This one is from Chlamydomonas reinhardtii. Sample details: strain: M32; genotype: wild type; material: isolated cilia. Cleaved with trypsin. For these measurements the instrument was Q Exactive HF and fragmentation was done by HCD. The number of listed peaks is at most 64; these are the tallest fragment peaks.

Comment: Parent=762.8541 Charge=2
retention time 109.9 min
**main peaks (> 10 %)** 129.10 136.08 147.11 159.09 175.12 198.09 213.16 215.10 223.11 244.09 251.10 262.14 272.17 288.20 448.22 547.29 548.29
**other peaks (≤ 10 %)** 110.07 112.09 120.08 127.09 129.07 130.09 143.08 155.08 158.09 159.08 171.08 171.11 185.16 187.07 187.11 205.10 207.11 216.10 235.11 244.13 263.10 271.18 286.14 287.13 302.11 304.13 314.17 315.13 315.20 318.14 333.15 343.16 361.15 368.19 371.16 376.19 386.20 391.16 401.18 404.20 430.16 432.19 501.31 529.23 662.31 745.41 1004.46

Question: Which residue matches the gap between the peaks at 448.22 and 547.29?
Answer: That is a gap of 99.07, so it matches valine (V) (residue mass 99.07).

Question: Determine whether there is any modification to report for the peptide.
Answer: No, none to report.

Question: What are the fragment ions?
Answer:
- y1, 147.11
- y2, 262.14
- y3, 448.22
- y4, 547.29
- y5, 662.31
- y9, 1004.46
- b2, 129.07
- b3, 216.10
- y1-H2O, 129.10
- y1-NH3, 130.09
- y2-H2O, 244.13
- b3-H2O, 198.09
- b4-H2O, 361.15
- b5-H2O, 432.19
- internal AGD, 244.09
- internal DAV, 286.14
- internal VDV, 314.17
- internal AAGD, 315.13
- internal GDAV, 343.16
- internal DVW, 401.18
- imm Y, 136.08
- imm W, 159.09

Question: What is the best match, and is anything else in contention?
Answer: GASYAAGDAVDVWDK
ID confidence: confident, 99%

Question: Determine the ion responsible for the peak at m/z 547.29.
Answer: It is y4 at m/z 547.29: the last 4 residues (VWDK), charge 1+.